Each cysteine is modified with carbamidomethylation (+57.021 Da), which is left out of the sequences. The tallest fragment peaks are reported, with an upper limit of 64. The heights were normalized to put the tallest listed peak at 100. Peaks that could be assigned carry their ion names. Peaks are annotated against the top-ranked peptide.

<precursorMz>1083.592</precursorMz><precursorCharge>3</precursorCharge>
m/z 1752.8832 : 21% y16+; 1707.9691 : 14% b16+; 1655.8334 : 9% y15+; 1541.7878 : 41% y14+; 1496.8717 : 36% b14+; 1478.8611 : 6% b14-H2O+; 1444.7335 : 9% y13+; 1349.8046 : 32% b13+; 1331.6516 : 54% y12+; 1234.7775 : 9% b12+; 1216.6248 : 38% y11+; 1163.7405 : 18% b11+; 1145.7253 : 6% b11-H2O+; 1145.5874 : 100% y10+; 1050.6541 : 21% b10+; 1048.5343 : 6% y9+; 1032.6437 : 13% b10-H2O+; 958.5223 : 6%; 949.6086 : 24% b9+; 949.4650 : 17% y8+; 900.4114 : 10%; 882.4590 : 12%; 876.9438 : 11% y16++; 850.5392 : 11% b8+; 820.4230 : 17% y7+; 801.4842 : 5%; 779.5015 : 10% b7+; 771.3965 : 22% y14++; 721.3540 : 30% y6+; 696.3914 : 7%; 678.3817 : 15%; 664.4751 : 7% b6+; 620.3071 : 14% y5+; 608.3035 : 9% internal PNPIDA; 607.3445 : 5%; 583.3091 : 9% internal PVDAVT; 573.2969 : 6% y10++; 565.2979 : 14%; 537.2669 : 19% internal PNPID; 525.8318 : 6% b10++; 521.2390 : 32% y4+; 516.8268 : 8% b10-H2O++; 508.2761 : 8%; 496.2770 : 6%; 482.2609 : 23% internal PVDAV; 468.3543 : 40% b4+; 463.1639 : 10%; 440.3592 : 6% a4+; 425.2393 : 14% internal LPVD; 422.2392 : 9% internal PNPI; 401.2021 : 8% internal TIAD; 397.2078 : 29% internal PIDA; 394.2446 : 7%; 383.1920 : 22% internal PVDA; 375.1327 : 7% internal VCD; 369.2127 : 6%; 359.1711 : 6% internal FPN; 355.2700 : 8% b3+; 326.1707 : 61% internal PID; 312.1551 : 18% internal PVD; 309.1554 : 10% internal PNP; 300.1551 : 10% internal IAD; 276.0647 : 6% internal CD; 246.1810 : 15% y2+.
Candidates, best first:
  KLLLPVDAVTIADFPNPIDAPVEVTVCDVK | 99%
Formula: C148H242N34O45S
Matched intensity: 90%
Bond coverage: 24 of 29
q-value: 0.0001
Protein: Phosphoglycerate kinase (pgk, C7GDN2)
Position in protein: 269-298
Taxon: Roseburia intestinalis
Measured neutral mass: 3247.754 Da
Residues whose order the peaks leave open: K1-L3, P5-V6, C27-D28, V29-K30

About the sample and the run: Sampled organism(s): Roseburia intestinalis L1-82. The sample: strain: L1-82; genome: PRJNA30005; medium: YCFA with 0.5% glucose; time: mid-exponential phase. The protease here was trypsin. The mass spectrometer used was Q Exactive, with HCD as the fragmentation method.